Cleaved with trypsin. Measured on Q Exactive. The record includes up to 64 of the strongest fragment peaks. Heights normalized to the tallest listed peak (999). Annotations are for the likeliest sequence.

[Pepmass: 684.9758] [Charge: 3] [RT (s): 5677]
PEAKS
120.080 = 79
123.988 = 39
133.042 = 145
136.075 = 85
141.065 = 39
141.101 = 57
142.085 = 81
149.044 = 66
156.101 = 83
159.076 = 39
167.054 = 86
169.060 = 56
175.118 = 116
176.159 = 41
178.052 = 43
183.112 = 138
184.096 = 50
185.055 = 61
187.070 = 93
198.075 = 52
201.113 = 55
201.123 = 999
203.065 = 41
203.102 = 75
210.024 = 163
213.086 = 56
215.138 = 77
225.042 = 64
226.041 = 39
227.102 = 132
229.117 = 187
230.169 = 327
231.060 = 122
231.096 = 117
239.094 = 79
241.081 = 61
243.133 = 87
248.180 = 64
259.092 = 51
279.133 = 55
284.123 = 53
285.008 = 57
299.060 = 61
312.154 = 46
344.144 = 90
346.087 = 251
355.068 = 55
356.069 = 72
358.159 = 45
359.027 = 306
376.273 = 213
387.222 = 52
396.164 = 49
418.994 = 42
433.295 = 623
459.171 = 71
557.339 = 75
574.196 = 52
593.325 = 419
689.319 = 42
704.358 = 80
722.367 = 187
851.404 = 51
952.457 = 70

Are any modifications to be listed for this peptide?
Yes, list carbamidomethylation on C14 and a TMT 6/10/11-plex tag on K16.

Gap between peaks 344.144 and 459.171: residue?
The residue mass of aspartate (D) is 115.027, which matches the gap of 115.027.

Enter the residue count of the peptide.
Its length is 16 residues.

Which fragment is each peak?
376.273 y1 +K[TMT6plex], 433.295 y2 +G, 593.325 y3 +C[Carbamidomethyl], 722.367 y4 +E, 851.404 y5 +E, 952.457 y6 +T, 229.117 b2 +DI, 344.144 b3 +D, 459.171 b4 +D, 574.196 b5 +D, 704.358 y4-H2O, 201.123 a2, 159.076 internal EG-CO, 169.060 internal EG-H2O, 187.070 internal EG, 203.065 internal DD-CO, 203.102 internal TE-CO, 213.086 internal TE-H2O, 215.138 internal LE-CO, 231.060 internal DD, 231.096 internal TE, 241.081 internal EE-H2O, 243.133 internal LE, 259.092 internal EE, 346.087 internal DDD, 358.159 internal DLE, 133.042 Imm-C(cam), 230.169 cleaved tag

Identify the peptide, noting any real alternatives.
DIDDDLEGEVTEEC[Carbamidomethyl]GK[TMT6plex]
Conf.: very high, 99%

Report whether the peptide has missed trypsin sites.
No missed sites.

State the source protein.
Poly(U)-binding-splicing factor PUF60 (PUF60, Q9UHX1), residues 474 to 489.